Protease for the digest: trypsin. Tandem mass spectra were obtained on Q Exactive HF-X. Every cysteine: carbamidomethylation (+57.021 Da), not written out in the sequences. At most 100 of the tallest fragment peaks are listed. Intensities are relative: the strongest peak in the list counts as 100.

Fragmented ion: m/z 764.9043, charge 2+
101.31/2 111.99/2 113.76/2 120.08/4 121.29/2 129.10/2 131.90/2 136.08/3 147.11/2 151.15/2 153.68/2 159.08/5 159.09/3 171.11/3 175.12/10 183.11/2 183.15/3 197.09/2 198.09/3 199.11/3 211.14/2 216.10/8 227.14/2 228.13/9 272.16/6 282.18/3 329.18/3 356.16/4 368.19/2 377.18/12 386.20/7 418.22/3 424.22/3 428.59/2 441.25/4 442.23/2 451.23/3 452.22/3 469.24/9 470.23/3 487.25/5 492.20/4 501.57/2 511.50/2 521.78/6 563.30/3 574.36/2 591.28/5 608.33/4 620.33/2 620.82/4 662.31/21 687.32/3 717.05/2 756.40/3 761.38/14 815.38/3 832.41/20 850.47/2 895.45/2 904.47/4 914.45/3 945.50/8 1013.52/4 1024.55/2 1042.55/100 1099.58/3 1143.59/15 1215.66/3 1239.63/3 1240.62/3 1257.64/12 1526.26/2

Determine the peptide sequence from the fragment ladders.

Precursor m/z 764.9043 at 2+ works out to 1527.794 Da neutral mass.

y ions read from the C-terminal end; the starting point is water plus a proton (19.018):
y1 175.12: +156.10 = R
y3 377.18: +202.06 = perhaps A + M, or D + S (order unknown)
y4 492.20: +115.02 = D
y5 591.28: +99.08 = V
y6 662.31: +71.03 = A
y7 761.38: +99.07 = V
y8 832.41: +71.03 = A
y9 945.50: +113.09 = L/I
y10 1042.55: +97.05 = P
y11 1143.59: +101.04 = T
y12 1257.64: +114.05 = N
From the last y ion up to MH+: 271.16 = a gap, not read here

b series (read from the N-terminus; start 1.007, a proton):
b2 159.08: +158.07 = perhaps A + S, or G + T (order unknown)
b3 272.16: +113.08 = L/I
b4 386.20: +114.04 = N
b5 487.25: +101.05 = T

Reading, N- to C-terminus: (158.07 Da)LNTPLAVAVD(202.06 Da)R (unresolved stretches are given as masses). Each L may be isoleucine.

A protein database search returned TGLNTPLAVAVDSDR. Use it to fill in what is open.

158.07: TG, 158.069 by calculation
202.06: SD, 202.059 by calculation
The whole peptide comes to 1527.789 Da, against 1527.794 measured.

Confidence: 99%
Fragment annotation: 1042.55: y10; 662.31: y6; 832.41: y8; 1143.59: y11; 761.38: y7; 1257.64: y12; 377.18: y3; 175.12: y1; 228.13: LN internal; 469.24: b5-18; 945.50: y9; 216.10: NT internal; 386.20: b4; 521.78: y10^2+; 272.16: b3; 159.08: b2; 591.28: y5; 487.25: b5; 620.82: y12-17^2+; 492.20: y4; 183.15: PL-28 internal; 470.23: b5-17; 198.09: NT-18 internal; 282.18: PLA internal; 563.30: y11-18^2+; 1240.62: y12-17; 756.40: prec-17^2+; 1239.63: y12-18; 199.11: TP internal; 329.18: LNT internal; 171.11: GL internal; 1024.55: y10-18; 211.14: PL internal; 620.33: y12-18^2+; 850.47: b9-17; 368.19: b4-18